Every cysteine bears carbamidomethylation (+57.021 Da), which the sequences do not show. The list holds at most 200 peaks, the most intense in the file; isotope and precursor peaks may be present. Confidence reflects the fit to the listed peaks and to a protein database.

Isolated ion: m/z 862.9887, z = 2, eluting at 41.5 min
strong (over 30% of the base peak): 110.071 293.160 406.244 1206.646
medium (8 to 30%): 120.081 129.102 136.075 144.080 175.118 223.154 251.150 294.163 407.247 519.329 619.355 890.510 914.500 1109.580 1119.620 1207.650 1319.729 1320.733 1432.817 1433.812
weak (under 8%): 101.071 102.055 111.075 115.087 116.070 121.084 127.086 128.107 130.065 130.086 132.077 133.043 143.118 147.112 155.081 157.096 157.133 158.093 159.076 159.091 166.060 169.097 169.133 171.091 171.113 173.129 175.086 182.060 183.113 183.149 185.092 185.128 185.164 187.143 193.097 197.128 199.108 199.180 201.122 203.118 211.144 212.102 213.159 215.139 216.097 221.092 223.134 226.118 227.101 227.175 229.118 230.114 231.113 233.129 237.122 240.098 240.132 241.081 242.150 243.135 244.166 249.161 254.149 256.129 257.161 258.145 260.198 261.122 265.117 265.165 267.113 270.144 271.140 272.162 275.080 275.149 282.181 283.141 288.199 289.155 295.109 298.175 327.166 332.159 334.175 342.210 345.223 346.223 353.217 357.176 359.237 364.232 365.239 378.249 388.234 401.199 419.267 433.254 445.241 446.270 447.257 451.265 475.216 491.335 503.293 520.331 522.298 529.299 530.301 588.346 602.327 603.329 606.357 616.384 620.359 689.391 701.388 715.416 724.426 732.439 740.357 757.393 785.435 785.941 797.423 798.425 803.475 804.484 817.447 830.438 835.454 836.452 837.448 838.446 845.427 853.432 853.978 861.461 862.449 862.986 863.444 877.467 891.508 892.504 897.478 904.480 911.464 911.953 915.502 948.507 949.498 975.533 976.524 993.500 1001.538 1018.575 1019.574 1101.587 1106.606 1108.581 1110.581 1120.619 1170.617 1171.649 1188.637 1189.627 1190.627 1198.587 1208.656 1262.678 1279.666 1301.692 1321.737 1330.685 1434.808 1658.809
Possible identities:
- [Acetyl]-IHLISTQSAIPYALR [99%]
PTMs: acetylation on the N-terminus
Bond coverage: 14 of 14
From protein: Fibrinogen gamma chain (FGG, P02679)
Location: 259-273
Organism: Homo sapiens
Order not fixed by the main ion series: none
Fragment annotation: 175.118 y1, 288.199 y2, 359.237 y3, 522.298 y4, 619.355 y5, 732.439 y6, 803.475 y7, 890.510 y8, 1018.575 y9, 1119.620 y10, 1206.646 y11, 1319.729 y12, 1432.817 y13, 785.435 y14++, 293.160 b2, 406.244 b3, 519.329 b4, 606.357 b5, 835.454 b7, 1106.606 b10, 158.093 y1-NH3, 342.210 y3-NH3, 602.327 y5-NH3, 715.416 y6-NH3, 1001.538 y9-NH3, 1101.587 y10-H2O, 1188.637 y11-H2O, 1189.627 y11-NH3, 275.149 b2-H2O, 388.234 b3-H2O, 588.346 b5-H2O, 689.391 b6-H2O, 817.447 b7-H2O, 904.480 b8-H2O, 975.533 b9-H2O, 128.107 a1, 265.165 a2, 378.249 a3, 491.335 a4, 853.978 prec-H2O++, 862.986 prec++, 157.133 AI-CO internal, 159.076 SA internal, 173.129 IS-CO internal, 183.113 IS-H2O internal, 183.149 IP-CO internal, 185.128 AI internal, 199.180 LI-CO internal, 201.122 IS internal, 211.144 IP internal, 212.102 TQ-H2O internal, 216.097 QS internal, 223.154 HL-CO internal, 227.175 LI internal, 230.114 TQ internal, 233.129 PY-CO internal, 251.150 HL internal, 254.149 SAI-H2O internal, 261.122 PY internal, 272.162 SAI internal, 282.181 AIP internal, 332.159 PYA internal, 364.232 HLI internal, 445.241 AIPY internal, 451.265 HLIS internal, 101.071 Q immonium, 110.071 H immonium, 136.075 Y immonium, 111.075 H immonium M+1, 294.163 b2 M+1, 365.239 HLI internal M+1, 407.247 b3 M+1, 520.331 b4 M+1, 603.329 y5-NH3 M+1, 620.359 y5 M+1, 785.941 y14++ M+1, 804.484 y7 M+1, 891.508 y8 M+1, 892.504 y8 M+2, 1019.574 y9 M+1, 1120.619 y10 M+1, 1190.627 y11-NH3 M+1, 1207.650 y11 M+1, 1208.656 y11 M+2, 1320.733 y12 M+1, 1321.737 y12 M+2, 1433.812 y13 M+1, 1434.808 y13 M+2

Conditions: Organism(s): Homo sapiens. Sample conditions: run type: fraction series; material: post-mortem brain tissue; clinical group: dementia; fraction: ERLIC fraction 04. Protease for the digest: trypsin. Peptides were fragmented with HCD.